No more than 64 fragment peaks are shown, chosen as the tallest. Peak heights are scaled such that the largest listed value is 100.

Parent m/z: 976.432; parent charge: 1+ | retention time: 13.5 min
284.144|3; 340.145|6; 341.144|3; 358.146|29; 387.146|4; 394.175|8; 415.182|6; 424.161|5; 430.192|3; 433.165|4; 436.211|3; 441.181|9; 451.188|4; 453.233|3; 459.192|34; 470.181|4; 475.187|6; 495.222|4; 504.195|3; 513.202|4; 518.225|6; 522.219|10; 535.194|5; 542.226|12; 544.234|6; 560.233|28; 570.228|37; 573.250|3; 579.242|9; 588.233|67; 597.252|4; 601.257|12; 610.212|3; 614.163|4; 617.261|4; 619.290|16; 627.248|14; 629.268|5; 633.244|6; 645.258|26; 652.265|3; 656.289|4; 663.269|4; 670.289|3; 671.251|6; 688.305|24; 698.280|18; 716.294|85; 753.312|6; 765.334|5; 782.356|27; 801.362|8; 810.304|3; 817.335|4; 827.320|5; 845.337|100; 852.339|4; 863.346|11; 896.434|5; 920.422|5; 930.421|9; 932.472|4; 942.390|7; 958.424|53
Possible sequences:
#1 GHYTEGAEL (99%)
PTMs: none
Molecular formula: C42H61N11O16
Theoretical neutral mass: 975.4298 Da
Matched intensity: 69%
Cleavages seen: 7 of 8
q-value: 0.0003
Order taken from the database: G1-H2
Labelled peaks: 845.34 b8 | 716.29 b7 | 588.23 b5 | 958.42 precursor-H2O | 570.23 b5-H2O | 459.19 b4 | 358.15 b3 | 782.36 y7 | 645.26 b6 | 688.31 a7 | 698.28 b7-H2O | 619.29 y6 | 627.25 b6-H2O | 601.26 y6-H2O | 441.18 b4-H2O | 518.23 y5 | 827.32 b8-H2O | 387.15 internal EGAE | 817.34 a8 | 617.26 a6

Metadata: Material from Homo sapiens was analysed. Experimental condition: material: pleural effusion cells; clinical group: epithelioid malignant pleural mesothelioma; extract: HLA class I peptides (W6/32 immunoprecipitation). No protease step here; the peptides were measured undigested. What were the spectra measured on? Bruker Daltonics timsTOF series.